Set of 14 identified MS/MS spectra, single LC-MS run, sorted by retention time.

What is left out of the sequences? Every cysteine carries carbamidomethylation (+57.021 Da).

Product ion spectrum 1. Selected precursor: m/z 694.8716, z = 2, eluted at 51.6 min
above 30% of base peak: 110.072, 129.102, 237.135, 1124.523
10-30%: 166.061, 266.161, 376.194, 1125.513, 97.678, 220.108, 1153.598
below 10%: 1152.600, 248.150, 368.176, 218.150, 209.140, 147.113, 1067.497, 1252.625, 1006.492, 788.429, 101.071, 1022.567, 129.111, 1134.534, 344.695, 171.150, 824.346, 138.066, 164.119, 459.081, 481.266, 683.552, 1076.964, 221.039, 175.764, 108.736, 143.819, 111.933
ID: VHMAQYEALKAK (very likely)
Monoisotopic mass: 1387.7282 Da; Share of listed intensity explained: 52%; From protein: Ribosomal protein L11, putative (LtaPh_2722900, A0A640KJI4)
Peak annotations: y1 = 147.113; y2 = 218.150; y10 = 1152.600; b2 = 237.135; b3 = 368.176; y1-H2O = 129.102; a2 = 209.140; imm(Q) = 101.071; imm(H) = 110.072; y10 iso1 = 1153.598

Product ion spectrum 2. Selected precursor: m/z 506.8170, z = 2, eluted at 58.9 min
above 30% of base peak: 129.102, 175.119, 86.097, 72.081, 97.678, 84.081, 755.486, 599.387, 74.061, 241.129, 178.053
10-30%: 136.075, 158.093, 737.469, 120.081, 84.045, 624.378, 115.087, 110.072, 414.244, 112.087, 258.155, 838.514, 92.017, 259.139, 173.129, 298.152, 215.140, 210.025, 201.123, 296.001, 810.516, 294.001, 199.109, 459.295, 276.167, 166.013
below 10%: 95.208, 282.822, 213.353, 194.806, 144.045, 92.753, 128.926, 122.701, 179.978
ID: TRGVPLLTR (near certain)
Monoisotopic mass: 1011.6189 Da; Share of listed intensity explained: 54%; From protein: Small ribosomal subunit protein mS41 (LtaPh_3306500, A0A640KQY2)
Peak annotations: y1 = 175.119; y2 = 276.167; y5 = 599.387; y7 = 755.486; b2 = 258.155; b4 = 414.244; b6 = 624.378; b7 = 737.469; b8 = 838.514; y1-NH3 = 158.093; y2-NH3 = 259.139; b2-NH3 = 241.129; b3-NH3 = 298.152; a1 = 74.061; a8 = 810.516; internal LT = 215.140; imm(V) = 72.081; imm(L/I) = 86.097; imm(R-NH3) = 112.087

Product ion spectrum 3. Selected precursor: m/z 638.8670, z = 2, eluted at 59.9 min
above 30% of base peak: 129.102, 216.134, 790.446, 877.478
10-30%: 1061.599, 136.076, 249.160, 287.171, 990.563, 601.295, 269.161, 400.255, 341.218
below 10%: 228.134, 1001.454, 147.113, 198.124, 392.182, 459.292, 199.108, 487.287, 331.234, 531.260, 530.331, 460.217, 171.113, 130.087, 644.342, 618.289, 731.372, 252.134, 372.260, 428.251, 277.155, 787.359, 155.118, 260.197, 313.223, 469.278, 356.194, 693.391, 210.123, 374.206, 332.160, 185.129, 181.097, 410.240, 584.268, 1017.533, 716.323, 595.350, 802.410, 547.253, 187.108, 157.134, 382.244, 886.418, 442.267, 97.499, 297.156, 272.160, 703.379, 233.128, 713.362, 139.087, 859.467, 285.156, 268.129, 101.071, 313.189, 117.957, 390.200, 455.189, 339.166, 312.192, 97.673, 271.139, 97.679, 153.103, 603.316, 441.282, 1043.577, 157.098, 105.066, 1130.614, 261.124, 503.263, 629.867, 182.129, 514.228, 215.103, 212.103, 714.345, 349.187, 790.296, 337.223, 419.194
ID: SKALSPYAQALK (near certain)
Monoisotopic mass: 1275.7187 Da; Share of listed intensity explained: 73%; From protein: Pentacotripeptide-repeat region of PRORP domain-containing protein (LtaPh_2017200, A0A640KET7)
Peak annotations: y1 = 147.113; y2 = 260.197; y3 = 331.234; y4 = 459.292; y5 = 530.331; y6 = 693.391; y7 = 790.446; y8 = 877.478; y9 = 990.563; y10 = 1061.599; y11^2+ = 595.350; b2 = 216.134; b3 = 287.171; b4 = 400.255; b5 = 487.287; b7^2+ = 374.206; b10 = 1017.533; b11 = 1130.614; y1-H2O = 129.102; y1-NH3 = 130.087; y3-H2O = 313.223; y4-H2O = 441.282; y4-NH3 = 442.267; y8-H2O = 859.467; b2-H2O = 198.124; b2-NH3 = 199.108; b3-H2O = 269.161; b4-H2O = 382.244; b5-H2O = 469.278; a4 = 372.260; precursor-H2O^2+ = 629.867; internal AL-CO = 157.134; internal AL = 185.129; internal PY-CO = 233.128; internal PY = 261.124; internal AQA = 271.139; internal ALS = 272.160; internal QAL = 313.189; internal PYA = 332.160; internal SPYA = 419.194; internal PYAQ = 460.217; internal PYAQA = 531.260; internal PYAQAL = 644.342; imm(Q) = 101.071; imm(Y) = 136.076
Likely interfering peptide: YIDVADPNNEK (2+, m/z 639.30): b2 = 277.155; y3 = 390.200; b3 = 392.182; y5 = 601.295; y6 = 716.323; y7 = 787.359; y9 = 1001.454

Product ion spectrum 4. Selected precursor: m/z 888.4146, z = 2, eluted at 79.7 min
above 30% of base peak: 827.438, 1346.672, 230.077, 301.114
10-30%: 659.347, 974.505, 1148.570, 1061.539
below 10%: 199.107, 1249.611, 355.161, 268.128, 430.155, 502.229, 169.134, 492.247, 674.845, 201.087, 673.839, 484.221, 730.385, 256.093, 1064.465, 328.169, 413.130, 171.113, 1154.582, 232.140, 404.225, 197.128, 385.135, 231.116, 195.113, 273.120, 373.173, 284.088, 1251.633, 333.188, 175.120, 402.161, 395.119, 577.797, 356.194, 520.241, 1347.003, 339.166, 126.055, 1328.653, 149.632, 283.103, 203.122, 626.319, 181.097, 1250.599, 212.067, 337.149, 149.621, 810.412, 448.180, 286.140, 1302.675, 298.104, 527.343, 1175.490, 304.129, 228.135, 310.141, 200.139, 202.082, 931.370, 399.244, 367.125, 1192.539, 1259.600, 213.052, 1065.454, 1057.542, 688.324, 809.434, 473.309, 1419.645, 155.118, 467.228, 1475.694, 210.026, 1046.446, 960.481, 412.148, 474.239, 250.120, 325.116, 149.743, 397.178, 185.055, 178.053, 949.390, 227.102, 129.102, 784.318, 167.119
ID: DNAEPTSSFPAPSAATGR (near certain)
Monoisotopic mass: 1774.8122 Da; Share of listed intensity explained: 71%; From protein: Uncharacterized protein (LtaPh_2719700, A0A640KKQ5)
Peak annotations: y1 = 175.120; y2 = 232.140; y3 = 333.188; y4 = 404.225; y7 = 659.347; y8 = 730.385; y9 = 827.438; y10 = 974.505; y11 = 1061.539; y12 = 1148.570; y13 = 1249.611; y14 = 1346.672; y14^2+ = 673.839; b2 = 230.077; b3 = 301.114; b4 = 430.155; b9 = 949.390; b10 = 1046.446; y9-H2O = 809.434; y9-NH3 = 810.412; y14-H2O = 1328.653; b2-H2O = 212.067; b2-NH3 = 213.052; b3-H2O = 283.103; b3-NH3 = 284.088; b4-H2O = 412.148; b4-NH3 = 413.130; b8-H2O = 784.318; a2 = 202.082; a3 = 273.120; a4 = 402.161; internal PT-CO = 171.113; internal PT-H2O = 181.097; internal PT = 199.107; internal AE = 201.087; internal EP = 227.102; internal PTS-H2O = 268.128; internal PTS = 286.140; internal PTSS = 373.173; internal PTSSF = 520.241
Likely interfering peptide: VMPVPPPPPATTASEQR (2+, m/z 887.96): b2 = 231.116; b3 = 328.169; y9 = 960.481; y11 = 1154.582; y12 = 1251.633

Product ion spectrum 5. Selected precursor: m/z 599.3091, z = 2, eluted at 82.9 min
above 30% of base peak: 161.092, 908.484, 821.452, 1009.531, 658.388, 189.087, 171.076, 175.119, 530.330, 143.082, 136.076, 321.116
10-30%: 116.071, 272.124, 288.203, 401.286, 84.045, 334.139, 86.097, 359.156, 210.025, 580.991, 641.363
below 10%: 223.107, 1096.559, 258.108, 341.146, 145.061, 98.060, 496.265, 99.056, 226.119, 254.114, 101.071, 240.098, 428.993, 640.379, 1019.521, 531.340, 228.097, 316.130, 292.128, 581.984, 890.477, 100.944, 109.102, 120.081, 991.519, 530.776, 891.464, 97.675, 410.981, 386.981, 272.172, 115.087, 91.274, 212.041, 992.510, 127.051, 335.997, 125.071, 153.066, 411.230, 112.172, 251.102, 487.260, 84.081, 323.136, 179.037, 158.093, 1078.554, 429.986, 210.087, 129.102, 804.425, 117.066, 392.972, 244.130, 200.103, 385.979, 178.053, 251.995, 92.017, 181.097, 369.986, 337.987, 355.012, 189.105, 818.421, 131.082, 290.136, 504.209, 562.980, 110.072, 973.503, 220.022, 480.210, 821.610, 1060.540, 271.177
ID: TSTSYQELLR (near certain)
Monoisotopic mass: 1196.6037 Da; Share of listed intensity explained: 71%; From protein: RNase III domain-containing protein (LtaPh_2713600, A0A640KJA7)
Peak annotations: y1 = 175.119; y2 = 288.203; y3 = 401.286; y4 = 530.330; y5 = 658.388; y6 = 821.452; y6^2+ = 411.230; y7 = 908.484; y8 = 1009.531; y9 = 1096.559; b2 = 189.087; b3 = 290.136; y1-NH3 = 158.093; y2-NH3 = 271.177; y5-H2O = 640.379; y5-NH3 = 641.363; y6-NH3 = 804.425; y7-H2O = 890.477; y7-NH3 = 891.464; y8-H2O = 991.519; y8-NH3 = 992.510; y8-H2O^2+ = 496.265; y9-H2O = 1078.554; b2-H2O = 171.076; b3-H2O = 272.124; b4-H2O = 359.156; a2 = 161.092; internal SY-CO = 223.107; internal QE-H2O = 240.098; internal SY = 251.102; internal QE = 258.108; internal YQ = 292.128; internal TSYQ = 480.210; imm(E-H2O) = 84.045; imm(L/I) = 86.097; imm(Q) = 101.071; imm(Y) = 136.076

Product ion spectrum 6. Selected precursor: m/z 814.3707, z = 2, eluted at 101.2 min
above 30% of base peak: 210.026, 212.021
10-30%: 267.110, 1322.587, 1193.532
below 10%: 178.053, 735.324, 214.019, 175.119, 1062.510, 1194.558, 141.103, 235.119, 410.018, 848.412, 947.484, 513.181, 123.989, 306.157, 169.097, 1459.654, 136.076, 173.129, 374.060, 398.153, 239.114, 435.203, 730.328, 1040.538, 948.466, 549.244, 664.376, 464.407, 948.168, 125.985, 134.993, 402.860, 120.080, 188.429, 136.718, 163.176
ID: APHEMDVIWMNER (near certain)
Monoisotopic mass: 1626.7283 Da; Share of listed intensity explained: 24%; From protein: 39S ribosomal protein L28, mitochondrial (LtaPh_3027400, A0A640KN30)
Peak annotations: y1 = 175.119; y4 = 549.244; y5 = 735.324; y6 = 848.412; y7 = 947.484; y8 = 1062.510; y9 = 1193.532; y10 = 1322.587; y11 = 1459.654; y11^2+ = 730.328; b2 = 169.097; b3 = 306.157; b4 = 435.203; a2 = 141.103; internal HEM = 398.153; internal HEMD = 513.181

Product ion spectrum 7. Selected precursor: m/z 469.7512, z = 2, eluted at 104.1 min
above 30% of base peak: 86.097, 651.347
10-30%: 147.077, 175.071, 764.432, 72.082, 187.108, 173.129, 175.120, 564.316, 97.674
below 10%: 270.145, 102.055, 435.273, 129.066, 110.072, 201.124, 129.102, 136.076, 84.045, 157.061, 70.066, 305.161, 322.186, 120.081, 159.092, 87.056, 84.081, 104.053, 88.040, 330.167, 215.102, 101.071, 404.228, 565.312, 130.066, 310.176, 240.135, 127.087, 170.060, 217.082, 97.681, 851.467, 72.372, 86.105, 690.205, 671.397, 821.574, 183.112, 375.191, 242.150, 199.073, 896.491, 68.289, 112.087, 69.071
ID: SSLSELFR (near certain)
Monoisotopic mass: 937.4869 Da; Share of listed intensity explained: 72%; From protein: Uncharacterized protein (LtaPh_3011300, A0A640KT38)
Peak annotations: y1 = 175.120; y2 = 322.186; y3 = 435.273; y4 = 564.316; y5 = 651.347; y6 = 764.432; y7 = 851.467; b2 = 175.071; b4 = 375.191; y2-NH3 = 305.161; b2-H2O = 157.061; b3-H2O = 270.145; a2 = 147.077; internal SL-CO = 173.129; internal SL-H2O = 183.112; internal SE-H2O = 199.073; internal SL = 201.124; internal SE = 217.082; internal LSE = 330.167; imm(E-H2O) = 84.045; imm(L/I) = 86.097; imm(E) = 102.055; imm(R-NH3) = 112.087; imm(F) = 120.081

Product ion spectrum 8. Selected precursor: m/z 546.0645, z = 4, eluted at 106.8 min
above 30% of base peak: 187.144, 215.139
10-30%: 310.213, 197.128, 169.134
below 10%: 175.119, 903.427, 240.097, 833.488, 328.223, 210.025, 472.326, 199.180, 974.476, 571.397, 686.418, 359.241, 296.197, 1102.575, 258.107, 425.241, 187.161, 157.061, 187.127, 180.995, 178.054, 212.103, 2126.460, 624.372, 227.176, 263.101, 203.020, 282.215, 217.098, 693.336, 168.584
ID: TIITLLPVVEKAPKENMER (very likely)
Monoisotopic mass: 2180.2239 Da; Share of listed intensity explained: 73%; From protein: Mitochondrial RNA binding complex 1 subunit (LtaPh_2119400, A0A640KLW5)
Peak annotations: y1 = 175.119; y7 = 903.427; y8 = 974.476; y9 = 1102.575; b2 = 215.139; b3 = 328.223; b2-H2O = 197.128; b3-H2O = 310.213; a2 = 187.144; internal II-CO = 199.180; internal II = 227.176; internal PVV = 296.197; internal PVVE = 425.241; internal PVVEKA = 624.372
Likely interfering peptide: EQFDVIALR (2+, m/z 545.80): b2 = 258.107; y3 = 359.241; y4 = 472.326; y5 = 571.397; y6 = 686.418; y7 = 833.488

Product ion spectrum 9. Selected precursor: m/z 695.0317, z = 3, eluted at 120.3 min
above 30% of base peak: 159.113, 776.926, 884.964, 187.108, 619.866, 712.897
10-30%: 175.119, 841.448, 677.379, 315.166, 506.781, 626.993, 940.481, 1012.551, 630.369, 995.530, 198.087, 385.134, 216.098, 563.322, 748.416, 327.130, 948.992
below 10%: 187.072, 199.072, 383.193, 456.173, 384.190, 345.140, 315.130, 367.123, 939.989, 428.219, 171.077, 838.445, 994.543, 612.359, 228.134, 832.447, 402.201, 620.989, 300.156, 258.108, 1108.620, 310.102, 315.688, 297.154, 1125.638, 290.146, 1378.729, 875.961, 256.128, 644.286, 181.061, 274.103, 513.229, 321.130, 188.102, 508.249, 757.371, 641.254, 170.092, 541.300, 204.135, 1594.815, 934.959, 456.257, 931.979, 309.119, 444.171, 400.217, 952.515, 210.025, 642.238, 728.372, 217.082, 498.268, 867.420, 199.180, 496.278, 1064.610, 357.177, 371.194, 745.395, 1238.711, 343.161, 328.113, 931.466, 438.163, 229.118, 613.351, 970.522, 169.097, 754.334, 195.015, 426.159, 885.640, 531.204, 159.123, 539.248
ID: SVQSEGAADILPAVDALRDR (near certain)
Monoisotopic mass: 2082.0705 Da; Share of listed intensity explained: 82%; From protein: Uncharacterized protein (LtaPh_2205300, A0A640KGD8)
Peak annotations: y1 = 175.119; y2 = 290.146; y5 = 630.369; y5^2+ = 315.688; y6 = 745.395; y9 = 1012.551; y9^2+ = 506.781; y10 = 1125.638; y10^2+ = 563.322; y11 = 1238.711; y11^2+ = 619.866; y12^2+ = 677.379; y13^2+ = 712.897; y14^2+ = 748.416; y15^2+ = 776.926; y16^2+ = 841.448; y17^2+ = 884.964; y18^2+ = 948.992; b2 = 187.108; b3 = 315.166; b4 = 402.201; y5-H2O = 612.359; y6-NH3 = 728.372; y9-H2O = 994.543; y9-NH3 = 995.530; y9-NH3^2+ = 498.268; y10-NH3 = 1108.620; y16-H2O^2+ = 832.447; y17-H2O^2+ = 875.961; y18-H2O^2+ = 939.989; y18-NH3^2+ = 940.481; b2-H2O = 169.097; b3-H2O = 297.154; b4-H2O = 384.190; b5-H2O = 513.229; a2 = 159.113; internal EG = 187.072; internal QS-CO = 188.102; internal QS-H2O = 198.087; internal SE-H2O = 199.072; internal QS = 216.098; internal SE = 217.082; internal VQ = 228.134; internal DI = 229.118; internal EGA = 258.108; internal SEG = 274.103; internal ADI = 300.156; internal GAAD = 315.130; internal QSE-H2O = 327.130; internal QSE = 345.140; internal AVDA = 357.177; internal AADI = 371.194; internal PAVD = 383.193; internal DALR = 456.257

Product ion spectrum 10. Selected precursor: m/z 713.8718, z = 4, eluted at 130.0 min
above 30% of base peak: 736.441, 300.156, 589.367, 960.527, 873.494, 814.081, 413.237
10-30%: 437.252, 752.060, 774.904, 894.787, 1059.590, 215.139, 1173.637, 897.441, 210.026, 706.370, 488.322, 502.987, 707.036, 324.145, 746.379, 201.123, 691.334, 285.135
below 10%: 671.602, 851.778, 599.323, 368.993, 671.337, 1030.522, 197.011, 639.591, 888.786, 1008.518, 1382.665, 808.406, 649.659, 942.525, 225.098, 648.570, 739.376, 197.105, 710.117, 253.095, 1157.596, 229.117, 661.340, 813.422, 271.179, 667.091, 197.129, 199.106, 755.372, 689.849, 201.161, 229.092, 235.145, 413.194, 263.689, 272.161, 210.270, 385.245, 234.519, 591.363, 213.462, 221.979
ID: AVELWHTARQEGVAMNVSHFTSILR (near certain)
Monoisotopic mass: 2851.4552 Da; Share of listed intensity explained: 71%; From protein: Pentacotripeptide-repeat region of PRORP domain-containing protein (LtaPh_2423600, A0A640KJ81)
Peak annotations: y4 = 488.322; y5 = 589.367; y6 = 736.441; y7 = 873.494; y7^2+ = 437.252; y8 = 960.527; y9 = 1059.590; y10 = 1173.637; y18^2+ = 1008.518; y19^3+ = 706.370; y20^3+ = 752.060; y21^3+ = 814.081; y22^3+ = 851.778; y23^3+ = 894.787; b3 = 300.156; b4 = 413.237; b5 = 599.323; b11^2+ = 661.340; b12^2+ = 689.849; b13^2+ = 739.376; b14^2+ = 774.904; b16^2+ = 897.441; b20^3+ = 755.372; y2-NH3 = 271.179; y8-H2O = 942.525; a3 = 272.161; a4 = 385.245; internal SH-CO = 197.105; internal SI = 201.123; internal SH = 225.098; internal VE = 229.117; internal HF = 285.135; internal WH = 324.145

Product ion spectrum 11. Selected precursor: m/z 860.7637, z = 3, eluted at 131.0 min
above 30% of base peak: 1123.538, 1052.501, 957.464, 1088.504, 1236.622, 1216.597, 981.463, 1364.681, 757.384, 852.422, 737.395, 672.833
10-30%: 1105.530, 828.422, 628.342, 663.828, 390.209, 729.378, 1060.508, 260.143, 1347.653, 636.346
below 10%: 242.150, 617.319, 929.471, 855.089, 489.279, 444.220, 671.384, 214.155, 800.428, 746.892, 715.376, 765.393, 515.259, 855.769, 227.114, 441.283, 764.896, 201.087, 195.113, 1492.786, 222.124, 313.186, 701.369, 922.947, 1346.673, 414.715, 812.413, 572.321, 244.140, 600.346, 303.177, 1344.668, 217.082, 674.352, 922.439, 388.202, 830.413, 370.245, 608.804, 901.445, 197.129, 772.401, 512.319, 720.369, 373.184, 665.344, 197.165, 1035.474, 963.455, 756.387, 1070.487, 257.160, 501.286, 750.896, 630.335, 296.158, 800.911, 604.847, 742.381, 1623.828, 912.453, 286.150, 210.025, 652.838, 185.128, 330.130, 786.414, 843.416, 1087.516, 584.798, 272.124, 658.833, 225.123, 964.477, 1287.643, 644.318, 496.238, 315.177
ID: SRAEAIEAEMKQLAAEDTFVSQR (near certain)
Monoisotopic mass: 2579.2650 Da; Share of listed intensity explained: 91%; From protein: Uncharacterized protein (LtaPh_0503500, A0A640K7X8)
Peak annotations: y2 = 303.177; y3 = 390.209; y4 = 489.279; y5 = 636.346; y6 = 737.395; y7 = 852.422; y8 = 981.463; y9 = 1052.501; y10 = 1123.538; y11 = 1236.622; y12 = 1364.681; y13 = 1492.786; y13^2+ = 746.892; y14 = 1623.828; y14^2+ = 812.413; y16^2+ = 912.453; b2 = 244.140; b3 = 315.177; b4 = 444.220; b5 = 515.259; b6 = 628.342; b7 = 757.384; b8 = 828.422; b8^2+ = 414.715; b9 = 957.464; b10 = 1088.504; b11 = 1216.597; b11^2+ = 608.804; b12 = 1344.668; b12^2+ = 672.833; b13^2+ = 729.378; b14^2+ = 764.896; b17^2+ = 922.439; y2-NH3 = 286.150; y3-NH3 = 373.184; y6-NH3 = 720.369; y8-H2O = 963.455; y9-NH3 = 1035.474; y10-H2O = 1105.530; y12-H2O = 1346.673; y12-NH3 = 1347.653; b2-NH3 = 227.114; b10-H2O = 1070.487; b12-H2O^2+ = 663.828; b14-NH3^2+ = 756.387; b20-NH3^2+ = 1087.516; a6 = 600.346; a8 = 800.428; a9 = 929.471; a10 = 1060.508; precursor-NH3^3+ = 855.089; internal AI = 185.128; internal AE = 201.087; internal QL-CO = 214.155; internal DT = 217.082; internal QL = 242.150; internal KQ = 257.160; internal MK = 260.143; internal AEA = 272.124; internal QLA = 313.186; internal EAE = 330.130; internal KQL = 370.245; internal MKQ = 388.202; internal KQLA = 441.283; internal MKQL = 501.286; b14^2+ iso1 = 765.393; b17^2+ iso1 = 922.947

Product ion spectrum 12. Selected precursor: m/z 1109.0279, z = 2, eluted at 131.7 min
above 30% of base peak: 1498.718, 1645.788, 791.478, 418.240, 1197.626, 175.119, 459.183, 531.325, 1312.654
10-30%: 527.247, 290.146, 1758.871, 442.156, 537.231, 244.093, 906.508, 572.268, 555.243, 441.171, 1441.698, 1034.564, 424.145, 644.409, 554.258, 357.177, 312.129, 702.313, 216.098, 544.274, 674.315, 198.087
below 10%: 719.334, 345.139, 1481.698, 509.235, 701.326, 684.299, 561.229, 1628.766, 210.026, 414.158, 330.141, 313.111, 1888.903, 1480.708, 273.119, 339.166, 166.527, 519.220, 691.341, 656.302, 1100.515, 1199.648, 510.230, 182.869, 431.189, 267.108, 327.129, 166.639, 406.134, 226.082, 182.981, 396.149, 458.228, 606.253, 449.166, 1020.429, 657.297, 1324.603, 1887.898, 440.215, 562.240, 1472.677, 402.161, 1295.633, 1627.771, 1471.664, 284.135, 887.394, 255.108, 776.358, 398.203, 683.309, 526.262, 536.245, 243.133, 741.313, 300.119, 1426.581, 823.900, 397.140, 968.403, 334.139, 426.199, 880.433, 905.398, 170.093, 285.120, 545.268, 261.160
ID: GGTNELFGEDYQDFLLKDR (near certain)
Monoisotopic mass: 2216.0386 Da; Share of listed intensity explained: 79%; From protein: Rhodanese domain-containing protein (LtaPh_3035700, A0A640KTV9)
Peak annotations: y1 = 175.119; y2 = 290.146; y3 = 418.240; y4 = 531.325; y5 = 644.409; y6 = 791.478; y7 = 906.508; y8 = 1034.564; y9 = 1197.626; y10 = 1312.654; y11 = 1441.698; y12 = 1498.718; y13 = 1645.788; y14 = 1758.871; y15 = 1887.898; b3 = 216.098; b4 = 330.141; b5 = 459.183; b6 = 572.268; b7 = 719.334; b8 = 776.358; b9 = 905.398; b10 = 1020.429; b13 = 1426.581; y2-NH3 = 273.119; y10-NH3 = 1295.633; y12-H2O = 1480.708; y12-NH3 = 1481.698; y13-H2O = 1627.771; y13-NH3 = 1628.766; b3-H2O = 198.087; b4-H2O = 312.129; b4-NH3 = 313.111; b5-H2O = 441.171; b5-NH3 = 442.156; b6-H2O = 554.258; b6-NH3 = 555.243; b7-H2O = 701.326; b7-NH3 = 702.313; b9-H2O = 887.394; a5 = 431.189; a6 = 544.274; a7 = 691.341; precursor-NH3^2+ = 1100.515; internal NE-H2O = 226.082; internal EL = 243.133; internal NE = 244.093; internal LF = 261.160; internal TNE-H2O = 327.129; internal FGE = 334.139; internal NEL-H2O = 339.166; internal TNE = 345.139; internal NEL = 357.177; internal GTNE = 402.161; internal FGED = 449.166; internal TNEL = 458.228; y15 iso1 = 1888.903

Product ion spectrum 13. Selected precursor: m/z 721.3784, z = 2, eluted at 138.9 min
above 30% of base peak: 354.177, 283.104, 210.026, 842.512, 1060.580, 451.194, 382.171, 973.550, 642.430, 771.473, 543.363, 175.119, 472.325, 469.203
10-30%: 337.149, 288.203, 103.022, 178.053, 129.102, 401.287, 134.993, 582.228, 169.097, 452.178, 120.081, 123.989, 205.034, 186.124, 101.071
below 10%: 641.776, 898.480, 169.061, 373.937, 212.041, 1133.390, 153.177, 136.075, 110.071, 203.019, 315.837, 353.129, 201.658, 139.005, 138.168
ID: (-17.03)-QGNVSMAEVAAILR (near certain)
Monoisotopic mass: 1440.7395 Da; Share of listed intensity explained: 70%; From protein: Uncharacterized protein (LtaPh_2209500, A0A640KGX4)
Peak annotations: y1 = 175.119; y2 = 288.203; y3 = 401.287; y4 = 472.325; y5 = 543.363; y6 = 642.430; y7 = 771.473; y8 = 842.512; y9 = 973.550; y10 = 1060.580; b2 = 169.061; b3 = 283.104; b4 = 382.171; b5 = 469.203; b5-H2O = 451.194; b5-NH3 = 452.178; b6-H2O = 582.228; a4 = 354.177; imm(Q) = 101.071

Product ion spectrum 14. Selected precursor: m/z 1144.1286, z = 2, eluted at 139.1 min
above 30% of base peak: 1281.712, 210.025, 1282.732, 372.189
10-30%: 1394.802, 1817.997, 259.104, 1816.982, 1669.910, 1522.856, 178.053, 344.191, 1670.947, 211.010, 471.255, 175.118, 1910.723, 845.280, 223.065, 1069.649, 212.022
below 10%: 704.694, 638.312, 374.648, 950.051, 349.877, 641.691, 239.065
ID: GSNIVFFQLPDALQTSPALLR (very likely)
Monoisotopic mass: 2286.2372 Da; Share of listed intensity explained: 52%; From protein: Small nuclear ribonucleoprotein Sm D3 (LtaPh_3438000, A0A640KTK0)
Peak annotations: y1 = 175.118; y10 = 1069.649; y12 = 1281.712; y13 = 1394.802; y14 = 1522.856; y15 = 1669.910; y16 = 1816.982; b3 = 259.104; b4 = 372.189; b5 = 471.255; a4 = 344.191; y16 iso1 = 1817.997

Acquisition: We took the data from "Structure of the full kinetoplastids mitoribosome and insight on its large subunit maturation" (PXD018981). Organisms in this study: Leishmania tarentolae and Trypanosoma cruzi cruzi. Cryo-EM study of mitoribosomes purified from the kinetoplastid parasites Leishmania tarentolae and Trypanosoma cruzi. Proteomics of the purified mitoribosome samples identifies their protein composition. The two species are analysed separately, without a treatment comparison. The peptides come from proteins digested with trypsin. Setup: Q Exactive, HCD.